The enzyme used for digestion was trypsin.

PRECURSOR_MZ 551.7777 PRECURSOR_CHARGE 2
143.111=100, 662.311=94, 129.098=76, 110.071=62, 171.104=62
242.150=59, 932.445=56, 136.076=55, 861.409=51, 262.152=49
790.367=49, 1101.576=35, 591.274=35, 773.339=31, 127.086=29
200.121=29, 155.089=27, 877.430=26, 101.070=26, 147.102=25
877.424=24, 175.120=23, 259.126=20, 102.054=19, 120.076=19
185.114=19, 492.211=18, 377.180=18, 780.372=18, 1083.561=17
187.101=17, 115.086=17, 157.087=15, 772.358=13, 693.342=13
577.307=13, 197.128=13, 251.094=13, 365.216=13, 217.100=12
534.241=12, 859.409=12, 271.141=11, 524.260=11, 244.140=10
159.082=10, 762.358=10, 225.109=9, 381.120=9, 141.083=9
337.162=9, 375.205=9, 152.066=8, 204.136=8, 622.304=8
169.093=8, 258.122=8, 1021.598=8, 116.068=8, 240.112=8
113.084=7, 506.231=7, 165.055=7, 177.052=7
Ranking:
* GIAAQAVDDSR	0.99
Modified residues: none | Chemical formula: C44H75N15O18 | Calculated monoisotopic mass: 1101.5415 Da | Error: -0.5 ppm | Intensity explained: 36% | Cleavages seen: 9 of 10 | Measured neutral mass: 1101.541 Da | Stretches of unproven order: G1-I2
Fragment assignments:
- 101.070: immonium Q
- 175.120: y1
- 242.150: b3
- 244.140: y2-H2O
- 262.152: y2
- 271.141: internal-AAQ
- 377.180: y3
- 492.211: y4
- 591.274: y5
- 662.311: y6
- 772.358: y7-H2O
- 773.339: y7-NH3
- 790.367: y7
- 861.409: y8
- 932.445: y9